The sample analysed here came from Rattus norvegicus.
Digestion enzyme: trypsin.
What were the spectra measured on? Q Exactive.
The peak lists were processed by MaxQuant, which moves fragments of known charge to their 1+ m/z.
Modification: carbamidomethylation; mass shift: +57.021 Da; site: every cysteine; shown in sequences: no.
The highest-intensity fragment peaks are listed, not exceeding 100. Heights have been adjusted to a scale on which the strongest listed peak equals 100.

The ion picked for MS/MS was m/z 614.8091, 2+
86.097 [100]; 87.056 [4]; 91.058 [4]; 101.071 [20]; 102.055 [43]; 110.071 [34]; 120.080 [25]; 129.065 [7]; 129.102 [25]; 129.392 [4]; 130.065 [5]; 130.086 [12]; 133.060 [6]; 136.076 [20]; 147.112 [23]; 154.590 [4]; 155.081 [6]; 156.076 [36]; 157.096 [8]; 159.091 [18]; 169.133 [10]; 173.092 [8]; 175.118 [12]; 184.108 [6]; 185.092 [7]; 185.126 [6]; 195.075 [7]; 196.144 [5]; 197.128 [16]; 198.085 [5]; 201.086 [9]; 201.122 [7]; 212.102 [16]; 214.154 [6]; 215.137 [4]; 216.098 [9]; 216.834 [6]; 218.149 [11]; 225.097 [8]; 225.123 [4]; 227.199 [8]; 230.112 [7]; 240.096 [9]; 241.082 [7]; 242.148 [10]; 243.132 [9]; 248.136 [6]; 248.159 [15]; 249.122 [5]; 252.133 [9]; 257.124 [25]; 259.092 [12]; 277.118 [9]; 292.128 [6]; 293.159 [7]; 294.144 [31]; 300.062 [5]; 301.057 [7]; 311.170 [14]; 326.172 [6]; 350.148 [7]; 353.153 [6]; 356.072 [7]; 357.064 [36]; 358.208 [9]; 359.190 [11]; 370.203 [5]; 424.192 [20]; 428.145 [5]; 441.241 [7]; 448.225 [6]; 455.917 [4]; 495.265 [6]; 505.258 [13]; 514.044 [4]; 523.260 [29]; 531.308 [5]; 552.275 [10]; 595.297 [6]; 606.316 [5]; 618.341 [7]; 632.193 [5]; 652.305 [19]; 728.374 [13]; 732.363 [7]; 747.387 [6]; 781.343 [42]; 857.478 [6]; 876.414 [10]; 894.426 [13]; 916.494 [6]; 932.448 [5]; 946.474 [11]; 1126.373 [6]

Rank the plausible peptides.
  NPVWYQALTH | very strong, 99%

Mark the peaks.
86.097 imm L/I, 87.056 a1, 101.071 imm Q, 110.071 imm H, 136.076 imm Y, 156.076 y1, 159.091 imm W, 184.108 a2, 195.075 b2-NH3, 212.102 b2, 257.124 y2, 293.159 b3-H2O, 294.144 b3-NH3, 311.170 b3, 370.203 y3, 441.241 y4, 552.275 y5-NH3, 732.363 y6

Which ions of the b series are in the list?
b2 and b3.

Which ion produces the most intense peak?
m/z 86.097 = imm L/I; the immonium ion of leucine or isoleucine.